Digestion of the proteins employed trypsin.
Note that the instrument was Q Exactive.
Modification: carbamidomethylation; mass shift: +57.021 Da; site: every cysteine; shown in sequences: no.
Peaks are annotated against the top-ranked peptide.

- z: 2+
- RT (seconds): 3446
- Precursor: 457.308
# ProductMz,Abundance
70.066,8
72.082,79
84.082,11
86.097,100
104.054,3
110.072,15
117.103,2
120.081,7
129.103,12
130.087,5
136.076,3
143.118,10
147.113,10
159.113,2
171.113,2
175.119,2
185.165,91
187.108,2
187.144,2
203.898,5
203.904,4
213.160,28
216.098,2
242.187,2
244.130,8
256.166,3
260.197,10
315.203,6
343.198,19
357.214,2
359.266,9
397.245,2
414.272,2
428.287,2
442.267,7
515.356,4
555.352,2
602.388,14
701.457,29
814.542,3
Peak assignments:
* 147.113 = y1 +K
* 260.197 = y2 +L
* 359.266 = y3 +V
* 515.356 = y5 +GV
* 602.388 = y6 +S
* 701.457 = y7 +V
* 814.542 = y8 +I
* 213.160 = b2 +VI
* 555.352 = b6
* 129.103 = y1-H2O
* 130.087 = y1-NH3
* 242.187 = y2-H2O
* 185.165 = a2
* 159.113 = internal VS-CO
* 187.108 = internal VS
* 244.130 = internal VSG
* 256.166 = internal GVV
* 343.198 = internal VSGV
* 357.214 = internal IVSG
* 72.082 = imm. V
* 84.082 = imm. K-NH3
* 86.097 = imm. L/I
Top hit: VIVSGVVLK
Assignment confidence: almost certain, 99%
PTMs: none
Chemical formula: C43H80N10O11
Calculated mass: 912.6008 Da
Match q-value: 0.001
Measured neutral mass: 912.601 Da